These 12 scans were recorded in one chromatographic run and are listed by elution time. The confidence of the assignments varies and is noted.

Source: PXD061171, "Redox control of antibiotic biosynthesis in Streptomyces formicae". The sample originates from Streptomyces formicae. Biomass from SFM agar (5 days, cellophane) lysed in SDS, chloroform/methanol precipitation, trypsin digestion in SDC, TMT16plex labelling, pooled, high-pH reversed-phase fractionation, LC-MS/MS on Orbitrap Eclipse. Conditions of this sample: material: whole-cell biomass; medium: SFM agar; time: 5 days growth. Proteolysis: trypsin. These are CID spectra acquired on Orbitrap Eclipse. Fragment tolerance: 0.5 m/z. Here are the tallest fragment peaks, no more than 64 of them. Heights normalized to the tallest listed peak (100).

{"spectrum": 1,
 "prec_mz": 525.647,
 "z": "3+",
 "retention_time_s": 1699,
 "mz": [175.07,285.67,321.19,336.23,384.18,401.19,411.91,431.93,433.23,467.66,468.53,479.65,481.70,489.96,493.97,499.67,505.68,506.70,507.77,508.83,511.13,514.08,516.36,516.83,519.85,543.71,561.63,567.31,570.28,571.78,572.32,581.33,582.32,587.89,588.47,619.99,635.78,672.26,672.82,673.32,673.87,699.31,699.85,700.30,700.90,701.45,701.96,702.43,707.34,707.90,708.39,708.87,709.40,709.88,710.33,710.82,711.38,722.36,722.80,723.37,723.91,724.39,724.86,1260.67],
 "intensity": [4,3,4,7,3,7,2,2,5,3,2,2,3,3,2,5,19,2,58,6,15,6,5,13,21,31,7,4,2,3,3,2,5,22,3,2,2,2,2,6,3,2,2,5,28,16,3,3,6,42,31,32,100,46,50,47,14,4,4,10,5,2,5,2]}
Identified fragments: y1+ +R (175.07); y3+ +PE (401.19); y7++ (571.78); b1+ +(+304.21)-Q (433.23); b2+ +H (570.28); b2++ (285.67); b3++ +A (321.19); b5++ +TK(+304.21) (587.89); b7++ +PE (700.90); y3-NH3+ (384.18); precursor-H2O+++ (519.85)
Call: (+304.21)-QHATK(+304.21)PER - 0.90
Bonds covered: 5 of 7; Observed mass: 1573.919 Da

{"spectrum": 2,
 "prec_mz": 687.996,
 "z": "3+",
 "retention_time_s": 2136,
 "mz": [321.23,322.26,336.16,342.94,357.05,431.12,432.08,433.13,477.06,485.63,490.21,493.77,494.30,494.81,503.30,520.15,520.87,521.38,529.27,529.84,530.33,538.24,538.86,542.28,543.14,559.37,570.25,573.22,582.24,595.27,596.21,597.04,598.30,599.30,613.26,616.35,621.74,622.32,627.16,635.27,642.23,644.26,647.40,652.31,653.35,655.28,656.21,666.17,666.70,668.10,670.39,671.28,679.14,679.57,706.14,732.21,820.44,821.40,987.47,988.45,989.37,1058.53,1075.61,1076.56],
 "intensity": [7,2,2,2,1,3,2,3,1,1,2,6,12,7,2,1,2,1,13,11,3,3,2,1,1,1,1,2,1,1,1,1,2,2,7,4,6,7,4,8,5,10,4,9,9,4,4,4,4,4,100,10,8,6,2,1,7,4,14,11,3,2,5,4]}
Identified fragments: y10+ (987.47); y10++ (494.30); y11+ +A (1058.53); y11++ (529.84); y12++ +S (573.22); y14++ +NP (679.14); b6+ (820.44); b9+ +PSA (1075.61); b9++ (538.24); y5-NH3+ or b9-H2O++ (529.27); b6+ isotope (821.40); y10+ isotope (988.45)
Call: (+304.21)-GAGESNPSAPSADAEQGGR - 0.90
Bonds covered: 5 of 18; Observed mass: 2060.966 Da

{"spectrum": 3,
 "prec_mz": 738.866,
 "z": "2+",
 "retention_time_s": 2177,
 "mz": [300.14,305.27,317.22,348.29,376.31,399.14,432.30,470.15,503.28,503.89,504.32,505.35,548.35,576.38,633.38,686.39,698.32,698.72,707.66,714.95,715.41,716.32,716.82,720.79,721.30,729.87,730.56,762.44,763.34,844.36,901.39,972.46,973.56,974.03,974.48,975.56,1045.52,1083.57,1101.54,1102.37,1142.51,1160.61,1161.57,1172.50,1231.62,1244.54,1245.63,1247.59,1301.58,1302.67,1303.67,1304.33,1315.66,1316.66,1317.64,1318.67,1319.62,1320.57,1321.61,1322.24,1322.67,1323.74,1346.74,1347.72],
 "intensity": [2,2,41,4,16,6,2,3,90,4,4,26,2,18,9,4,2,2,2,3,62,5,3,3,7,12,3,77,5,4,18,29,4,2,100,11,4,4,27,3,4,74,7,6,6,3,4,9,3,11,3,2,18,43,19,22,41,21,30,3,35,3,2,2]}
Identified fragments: y3+ +AAR (317.22); y4+ +D (432.30); y5+ +A (503.28); y7+ +PD (715.41); y8+ +E (844.36); y9+ +G (901.39); y10+ +A (972.46); y11+ +E (1101.54); b1+ +(+304.21)-A (376.31); b2+ +E (505.35); b3+ +A (576.38); b4+ +G (633.38); b5+ +E (762.44); b7+ +PD (974.48); b8+ +A (1045.52); b9+ +D (1160.61); b10+ +A (1231.62); b11+ +A (1302.67); y3-NH3+ (300.14); y7-NH3+ (698.32); y11-H2O+ (1083.57); b9-H2O+ (1142.51); a1+ (348.29); a3+ (548.35); precursor-H2O++ (729.87); y7+ isotope (716.32); b5+ isotope (763.34); y10+ isotope (973.56); b7+ isotope (975.56); y11+ isotope (1102.37); b9+ isotope (1161.57); b11+ isotope (1303.67)
Call: (+304.21)-AEAGEPDADAAR - 0.99
Bonds covered: 10 of 11; Observed mass: 1475.717 Da

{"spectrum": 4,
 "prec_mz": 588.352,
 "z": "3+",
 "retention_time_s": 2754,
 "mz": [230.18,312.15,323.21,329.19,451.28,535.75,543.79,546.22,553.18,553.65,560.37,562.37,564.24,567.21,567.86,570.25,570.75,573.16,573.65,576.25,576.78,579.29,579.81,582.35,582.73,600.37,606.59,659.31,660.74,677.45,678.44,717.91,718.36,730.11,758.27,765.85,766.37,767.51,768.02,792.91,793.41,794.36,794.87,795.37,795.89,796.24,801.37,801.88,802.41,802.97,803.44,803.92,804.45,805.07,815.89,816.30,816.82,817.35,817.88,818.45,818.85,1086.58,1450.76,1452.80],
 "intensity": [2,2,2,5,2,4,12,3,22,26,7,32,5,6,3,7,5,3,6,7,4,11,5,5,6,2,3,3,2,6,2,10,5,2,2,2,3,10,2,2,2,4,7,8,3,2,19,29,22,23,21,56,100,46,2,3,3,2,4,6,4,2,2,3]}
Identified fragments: y3+ +PGR (329.19); y7+ (1086.58); y7++ (543.79); b3+ +(+304.21)-GTT (564.24); b4+ +L (677.45); b8++ (717.91); b9++ +P (766.37); b3-H2O+ (546.22); b4-H2O+ (659.31); b4+ isotope (678.44)
Call: (+304.21)-GTTLPNK(+304.21)NPGR - 0.90
Bonds covered: 4 of 10; Observed mass: 1762.034 Da

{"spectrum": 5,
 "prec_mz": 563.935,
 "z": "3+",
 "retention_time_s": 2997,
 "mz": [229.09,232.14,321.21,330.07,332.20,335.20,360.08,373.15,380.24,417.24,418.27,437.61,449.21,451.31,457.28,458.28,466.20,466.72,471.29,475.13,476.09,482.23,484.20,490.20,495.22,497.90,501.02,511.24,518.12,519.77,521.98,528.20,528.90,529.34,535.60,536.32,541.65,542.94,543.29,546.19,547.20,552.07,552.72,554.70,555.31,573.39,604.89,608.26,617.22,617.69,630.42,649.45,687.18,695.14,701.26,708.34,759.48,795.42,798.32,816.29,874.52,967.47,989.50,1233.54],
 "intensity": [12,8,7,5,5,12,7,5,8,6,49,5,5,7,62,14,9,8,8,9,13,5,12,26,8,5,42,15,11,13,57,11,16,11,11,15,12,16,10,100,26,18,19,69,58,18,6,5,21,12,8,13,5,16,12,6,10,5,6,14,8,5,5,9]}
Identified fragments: y2+ +GR (232.14); y3+ +Q (360.08); y4+ +P (457.28); y4++ (229.09); y6+ +DE (701.26); y7+ +D (816.29); y8++ +D (466.20); b1+ +(+304.21)-L (418.27); b3+ +PD (630.42); b4+ +E (759.48); b5+ +D (874.52); b6+ +D (989.50); b6++ (495.22); b7++ +D (552.72); b8+ +E (1233.54); b8++ (617.22); y7-H2O+ (798.32); b8-H2O++ (608.26); y4+ isotope (458.28)
Call: (+304.21)-LPDEDDDEPQGR - 0.99
Bonds covered: 9 of 11; Observed mass: 1688.783 Da

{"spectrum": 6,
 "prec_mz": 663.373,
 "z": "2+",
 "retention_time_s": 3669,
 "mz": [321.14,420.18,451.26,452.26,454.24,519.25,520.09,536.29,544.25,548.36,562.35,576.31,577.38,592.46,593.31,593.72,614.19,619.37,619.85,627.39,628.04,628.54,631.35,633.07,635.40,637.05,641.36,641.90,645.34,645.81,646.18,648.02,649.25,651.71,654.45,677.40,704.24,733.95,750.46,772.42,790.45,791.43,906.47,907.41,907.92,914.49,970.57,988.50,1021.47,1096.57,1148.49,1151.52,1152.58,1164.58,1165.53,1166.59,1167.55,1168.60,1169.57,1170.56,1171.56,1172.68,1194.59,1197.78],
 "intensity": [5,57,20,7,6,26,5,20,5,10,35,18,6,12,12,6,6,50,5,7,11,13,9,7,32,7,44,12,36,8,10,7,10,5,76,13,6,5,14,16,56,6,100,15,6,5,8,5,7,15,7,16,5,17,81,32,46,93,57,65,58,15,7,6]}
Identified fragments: y4+ (536.29); y5+ +L (649.25); y6+ +T (750.46); y8+ +GV (906.47); b1+ +(+304.21)-D (420.18); b3+ +GV (576.31); b4+ +T (677.40); b5+ +L (790.45); b7+ +PT (988.50); b8+ +Y (1151.52); y2-NH3+ (321.14); y4-NH3+ (519.25); y5-H2O+ (631.35); b5-H2O+ (772.42); b7-H2O+ (970.57); a3+ (548.36); precursor-H2O++ (654.45); y4-NH3+ isotope (520.09); b3+ isotope (577.38); b5+ isotope (791.43); y8+ isotope (907.41); b8+ isotope (1152.58)
Call: (+304.21)-DGVTLPTYR - 0.99
Bonds covered: 6 of 8; Observed mass: 1324.731 Da

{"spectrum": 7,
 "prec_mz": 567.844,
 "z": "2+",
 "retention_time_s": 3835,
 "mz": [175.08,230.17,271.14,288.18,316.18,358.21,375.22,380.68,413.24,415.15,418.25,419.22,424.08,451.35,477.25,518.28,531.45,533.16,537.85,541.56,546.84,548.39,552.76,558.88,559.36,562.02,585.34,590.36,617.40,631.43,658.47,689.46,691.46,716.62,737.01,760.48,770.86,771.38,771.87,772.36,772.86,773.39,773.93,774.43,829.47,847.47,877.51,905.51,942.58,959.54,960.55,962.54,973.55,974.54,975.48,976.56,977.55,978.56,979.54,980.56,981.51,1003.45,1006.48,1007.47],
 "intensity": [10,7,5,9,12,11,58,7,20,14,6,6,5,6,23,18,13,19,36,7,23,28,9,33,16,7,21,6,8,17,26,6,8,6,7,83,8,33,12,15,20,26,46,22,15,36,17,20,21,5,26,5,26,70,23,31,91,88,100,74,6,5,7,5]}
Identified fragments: y1+ +R (175.08); y2+ +I (288.18); y3+ +S (375.22); y5+ +LE (617.40); b2+ +(+304.21)-NV (518.28); b3+ +L (631.43); b4+ +E (760.48); b5+ +S (847.47); b6+ +I (960.55); y2-NH3+ (271.14); y3-NH3+ (358.21); b5-H2O+ (829.47); b6-H2O+ (942.58); precursor-H2O++ (558.88)
Call: (+304.21)-NVLESIR - 0.80
Observed mass: 1133.673 Da

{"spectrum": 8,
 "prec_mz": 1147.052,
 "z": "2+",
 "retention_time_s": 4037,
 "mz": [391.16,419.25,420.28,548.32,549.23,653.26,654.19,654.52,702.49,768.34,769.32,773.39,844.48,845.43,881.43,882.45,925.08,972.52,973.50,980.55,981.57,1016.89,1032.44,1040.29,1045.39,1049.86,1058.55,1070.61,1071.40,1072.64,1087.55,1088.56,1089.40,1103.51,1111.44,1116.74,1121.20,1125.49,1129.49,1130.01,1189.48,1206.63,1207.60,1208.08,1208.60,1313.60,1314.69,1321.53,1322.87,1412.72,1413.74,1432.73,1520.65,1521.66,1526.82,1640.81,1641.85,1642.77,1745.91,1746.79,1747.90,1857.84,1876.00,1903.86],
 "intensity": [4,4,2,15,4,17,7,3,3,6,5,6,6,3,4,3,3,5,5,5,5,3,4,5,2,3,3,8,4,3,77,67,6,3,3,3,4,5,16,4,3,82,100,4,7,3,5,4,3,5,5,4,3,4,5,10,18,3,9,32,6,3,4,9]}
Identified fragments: y3+ +TDR (391.16); y5+ +FD (653.26); y6+ +D (768.34); y7+ +I (881.43); y8+ +V (980.55); y10+ +PE (1206.63); y11+ +D (1321.53); y13+ +AQ (1520.65); y16+ +PGA (1745.91); b1+ +(+304.21)-N (419.25); b2+ +E (548.32); b4+ +PG (702.49); b5+ +A (773.39); b6+ +A (844.48); b7+ +Q (972.52); b8+ +D (1087.55); b10+ +PE (1313.60); b11+ +V (1412.72); b13+ +ID (1640.81); y10-NH3+ (1189.48); y12-NH3+ (1432.73); y17-NH3+ (1857.84); b8-NH3+ (1070.61); b2+ isotope (549.23); y5+ isotope (654.19); b6+ isotope (845.43); b8+ isotope (1088.56); b11+ isotope (1413.74)
Call: (+304.21)-NEPGAAQDPEVIDFDTDR - 0.99
Bonds covered: 12 of 17; Observed mass: 2292.089 Da

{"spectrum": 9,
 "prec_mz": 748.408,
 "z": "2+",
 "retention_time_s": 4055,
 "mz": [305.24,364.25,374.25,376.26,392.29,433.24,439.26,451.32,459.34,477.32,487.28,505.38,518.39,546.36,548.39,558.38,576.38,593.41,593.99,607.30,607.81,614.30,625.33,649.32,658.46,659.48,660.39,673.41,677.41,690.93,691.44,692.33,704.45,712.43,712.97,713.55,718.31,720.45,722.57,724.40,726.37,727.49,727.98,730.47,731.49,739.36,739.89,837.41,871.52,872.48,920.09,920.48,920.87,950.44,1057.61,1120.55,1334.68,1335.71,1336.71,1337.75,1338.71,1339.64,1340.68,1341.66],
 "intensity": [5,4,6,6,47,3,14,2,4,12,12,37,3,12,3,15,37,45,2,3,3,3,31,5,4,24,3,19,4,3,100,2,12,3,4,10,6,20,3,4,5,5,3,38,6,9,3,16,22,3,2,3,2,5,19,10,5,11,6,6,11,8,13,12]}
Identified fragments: y3+ +TYR (439.26); y5+ +AD (625.33); y7+ +PD (837.41); y8+ +I (950.44); y10+ +GL (1120.55); b1+ +(+304.21)-A (376.26); b2+ +G (433.24); b3+ +L (546.36); b4+ +I (659.48); b6+ +PD (871.52); b8+ +AD (1057.61); y5-H2O+ (607.30); a3+ (518.39); precursor-H2O++ (739.36); b4+ isotope (660.39); b6+ isotope (872.48)
Call: (+304.21)-AGLIPDADTYR - 0.99
Bonds covered: 6 of 10; Observed mass: 1494.801 Da

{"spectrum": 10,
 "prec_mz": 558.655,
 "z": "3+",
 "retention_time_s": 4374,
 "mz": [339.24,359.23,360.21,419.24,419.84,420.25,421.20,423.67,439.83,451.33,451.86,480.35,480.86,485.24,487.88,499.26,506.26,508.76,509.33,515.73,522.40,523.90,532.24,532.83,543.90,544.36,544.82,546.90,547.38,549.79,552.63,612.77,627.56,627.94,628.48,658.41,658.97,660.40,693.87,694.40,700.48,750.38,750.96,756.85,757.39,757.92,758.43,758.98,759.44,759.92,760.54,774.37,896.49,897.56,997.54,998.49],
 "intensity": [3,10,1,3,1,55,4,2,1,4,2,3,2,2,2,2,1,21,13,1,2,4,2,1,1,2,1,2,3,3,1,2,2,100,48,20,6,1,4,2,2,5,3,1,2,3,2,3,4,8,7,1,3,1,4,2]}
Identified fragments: y3+ +AIR (359.23); y9+ (997.54); y11++ +TR (627.94); b1+ +(+304.21)-D (420.25); b3++ +TR (339.24); b9++ (658.41); b10++ +A (693.87); b11++ +I (750.38); b4-NH3+ (757.39); y3+ isotope (360.21); b1+ isotope (421.20); y9+ isotope (998.49)
Call: (+304.21)-DTRPAELLDAIR - 0.99
Bonds covered: 5 of 11; Observed mass: 1672.943 Da

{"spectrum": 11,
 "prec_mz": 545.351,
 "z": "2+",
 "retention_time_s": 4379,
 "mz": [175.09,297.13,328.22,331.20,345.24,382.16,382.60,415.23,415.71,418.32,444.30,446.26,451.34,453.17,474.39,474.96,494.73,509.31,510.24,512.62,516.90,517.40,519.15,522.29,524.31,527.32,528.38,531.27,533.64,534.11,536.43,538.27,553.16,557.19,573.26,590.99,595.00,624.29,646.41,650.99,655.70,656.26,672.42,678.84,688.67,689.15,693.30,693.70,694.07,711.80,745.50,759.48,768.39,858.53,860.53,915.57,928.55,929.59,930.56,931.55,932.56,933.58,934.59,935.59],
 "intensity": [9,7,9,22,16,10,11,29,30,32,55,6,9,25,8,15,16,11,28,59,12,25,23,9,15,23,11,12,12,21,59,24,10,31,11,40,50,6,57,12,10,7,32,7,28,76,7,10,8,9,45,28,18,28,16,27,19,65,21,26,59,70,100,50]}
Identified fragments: y1+ +R (175.09); y3+ +LG (345.24); y4+ +V (444.30); y5+ +E (573.26); y6+ +V (672.42); b1+ +(+304.21)-I (418.32); b2+ +V (517.40); b3+ +E (646.41); b4+ +V (745.50); b5+ +L (858.53); b6+ +G (915.57); y3-NH3+ (328.22); precursor-H2O++ (536.43)
Call: (+304.21)-IVEVLGR - 0.90 or (+304.21)-LLDVIGR - 0.05
The evidence is split between these peptides.
Bonds covered: 6 of 6; Observed mass: 1088.687 Da

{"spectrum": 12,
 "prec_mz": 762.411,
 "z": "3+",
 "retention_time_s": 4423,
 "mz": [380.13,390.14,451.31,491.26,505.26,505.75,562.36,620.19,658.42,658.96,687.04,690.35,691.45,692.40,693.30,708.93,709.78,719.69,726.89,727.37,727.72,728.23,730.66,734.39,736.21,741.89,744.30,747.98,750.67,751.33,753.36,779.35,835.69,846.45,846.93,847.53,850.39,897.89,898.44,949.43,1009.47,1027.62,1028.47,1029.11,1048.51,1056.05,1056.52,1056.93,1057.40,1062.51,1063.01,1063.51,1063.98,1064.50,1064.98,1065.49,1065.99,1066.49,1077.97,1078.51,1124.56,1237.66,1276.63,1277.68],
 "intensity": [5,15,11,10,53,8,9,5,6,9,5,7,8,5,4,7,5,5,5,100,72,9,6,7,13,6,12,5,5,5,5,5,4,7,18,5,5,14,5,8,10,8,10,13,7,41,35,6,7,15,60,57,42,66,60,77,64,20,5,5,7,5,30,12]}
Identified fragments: y4+ (779.35); y4++ (390.14); y6+ +TE (1009.47); y6++ (505.26); y7+ +D (1124.56); y8+ +L (1237.66); y13++ (897.89); b1+ +(+304.21)-W (491.26); b2+ +A (562.36); b3+ +Q (690.35); b4+ +C(+57.02) (850.39); b5+ +V (949.43); b6+ +V (1048.51); b8+ +LD (1276.63); b13++ (1056.05); b8+ isotope (1277.68)
Call: (+304.21)-WAQC(+57.02)VVLDTEGK(+304.21)DR - 0.90
Bonds covered: 10 of 13; Observed mass: 2284.211 Da